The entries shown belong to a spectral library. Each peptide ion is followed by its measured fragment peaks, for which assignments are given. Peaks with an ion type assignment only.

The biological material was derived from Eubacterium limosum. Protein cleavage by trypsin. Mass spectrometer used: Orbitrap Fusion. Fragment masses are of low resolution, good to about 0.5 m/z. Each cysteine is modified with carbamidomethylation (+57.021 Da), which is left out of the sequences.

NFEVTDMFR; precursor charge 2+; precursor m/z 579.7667
234.15: 0.25 a2,
262.16: 0.44 b2,
322.24: 0.10 y2,
363.24: 0.17 a3,
391.15: 0.33 b3,
490.25: 0.38 b4,
491.31: 0.09 b4+i,
568.25: 0.28 y4,
570.64: 0.44 p-H2O²⁺,
573.25: 0.32 b5-H2O,
669.34: 0.67 y5,
670.39: 0.23 y5+i,
768.49: 0.63 y6,
769.41: 0.19 y6+i,
897.50: 1.00 y7,
898.43: 0.36 y7+i
Estimated confidence: very strong